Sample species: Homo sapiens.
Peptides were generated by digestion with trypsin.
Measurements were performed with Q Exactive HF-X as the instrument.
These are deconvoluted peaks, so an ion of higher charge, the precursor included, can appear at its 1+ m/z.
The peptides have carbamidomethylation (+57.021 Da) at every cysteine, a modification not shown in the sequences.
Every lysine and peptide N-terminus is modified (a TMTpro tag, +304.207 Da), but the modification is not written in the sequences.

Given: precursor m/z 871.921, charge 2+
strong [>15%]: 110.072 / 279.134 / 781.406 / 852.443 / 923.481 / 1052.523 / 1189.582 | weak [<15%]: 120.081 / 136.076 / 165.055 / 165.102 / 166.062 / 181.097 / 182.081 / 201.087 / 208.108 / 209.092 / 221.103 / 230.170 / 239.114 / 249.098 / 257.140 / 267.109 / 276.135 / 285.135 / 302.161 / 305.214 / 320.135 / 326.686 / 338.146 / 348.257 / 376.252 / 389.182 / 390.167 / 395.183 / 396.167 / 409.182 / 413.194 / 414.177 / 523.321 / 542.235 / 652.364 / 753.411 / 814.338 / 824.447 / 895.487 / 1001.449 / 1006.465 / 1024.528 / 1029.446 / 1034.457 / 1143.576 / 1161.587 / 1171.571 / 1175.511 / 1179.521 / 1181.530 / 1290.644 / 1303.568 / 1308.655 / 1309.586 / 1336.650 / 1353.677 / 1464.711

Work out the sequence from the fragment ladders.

A neutral mass of 1741.827 Da follows from the precursor at m/z 871.921 with charge 2+.

The b ladder begins at 1.007 (a proton) and is read from the N-terminus:
b1 376.252: +375.245 = A with the terminal +304.21
b2 523.321: +147.069 = F
b3 652.364: +129.043 = E
b4 781.406: +129.042 = E
b5 852.443: +71.037 = A
b6 923.481: +71.038 = A
b7 1052.523: +129.042 = E
b8 1189.582: +137.059 = H
b9 1336.650: +147.068 = F
b10 1464.711: +128.061 = Q
Difference between MH+ less water and the last b ion: 260.11 = perhaps L/I + M(+15.99), or P + Y (order unknown)

Combined: AFEEAAEHFQ[260.11]. These steps give only the mass of each gap.

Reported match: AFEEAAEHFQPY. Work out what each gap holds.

The gap of 260.11 is PY, calculated 260.116.
Whole peptide: calculated 1741.827 Da, measured 1741.827.

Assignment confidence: 99%
Interpreted peaks:
110.072: immonium H
120.081: immonium F
136.076: immonium Y
182.081: y1
201.087: int EA
239.114: int EH-CO
249.098: int EH-H2O
257.140: int HF-CO
267.109: int EH
276.135: int FQ
279.134: y2
285.135: int HF
305.214: cleaved tag
320.135: int AEH-H2O
338.146: int AEH
348.257: a1
376.252: b1
389.182: y3-H2O
390.167: y3-NH3
396.167: int EHF-H2O
409.182: int AAEH
413.194: int HFQ
414.177: int EHF
523.321: b2
542.235: int EHFQ
652.364: b3
753.411: a4
781.406: b4
824.447: a5
852.443: b5
895.487: a6
923.481: b6
1024.528: a7
1052.523: b7
1161.587: a8
1171.571: b8-H2O
1189.582: b8
1308.655: a9
1336.650: b9
1464.711: b10